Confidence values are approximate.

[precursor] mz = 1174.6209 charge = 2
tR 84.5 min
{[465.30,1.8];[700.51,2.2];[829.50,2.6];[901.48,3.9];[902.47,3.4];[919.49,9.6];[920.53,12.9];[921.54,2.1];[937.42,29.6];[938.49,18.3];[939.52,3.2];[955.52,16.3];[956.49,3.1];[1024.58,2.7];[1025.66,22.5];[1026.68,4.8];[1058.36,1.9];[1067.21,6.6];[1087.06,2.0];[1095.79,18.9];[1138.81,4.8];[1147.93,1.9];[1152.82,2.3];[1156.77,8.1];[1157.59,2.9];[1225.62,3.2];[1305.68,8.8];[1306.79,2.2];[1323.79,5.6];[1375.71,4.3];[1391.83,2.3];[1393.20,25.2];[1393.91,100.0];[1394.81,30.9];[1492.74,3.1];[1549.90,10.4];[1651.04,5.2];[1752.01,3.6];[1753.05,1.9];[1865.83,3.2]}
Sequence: ASGPGLNTTGVPASLPVEFTIDAK(+6) - 99%
Calculated mass: 2347.2367 Da | Matched intensity: 73% | Bonds covered: 11 of 23 | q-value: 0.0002 | Organism: Mus musculus
What each peak is: 465.30 b6-H2O | 700.51 y6 | 829.50 y7 | 937.42 b11-H2O | 955.52 b11 | 956.49 b11 13C | 1024.58 a12 | 1025.66 y9 | 1026.68 y9 13C | 1067.21 y21^2 | 1095.79 y22^2 | 1138.81 y10 | 1225.62 y11 | 1305.68 b15-H2O | 1323.79 b15 | 1375.71 y13-H2O | 1393.91 y13 | 1394.81 y13 13C | 1549.90 y15 | 1651.04 y16 | 1752.01 y17 | 1753.05 y17 13C

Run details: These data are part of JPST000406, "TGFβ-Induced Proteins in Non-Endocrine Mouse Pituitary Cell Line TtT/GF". Species: Mus musculus. Experimental condition: strain: TtT/GF; material: cultured cells; silac mix: vehicle (light) and TGFβ (heavy); fraction: fraction 4. Digestion protease: trypsin. Note that the instrument was LTQ Orbitrap. Fragment tolerance: 0.5 m/z.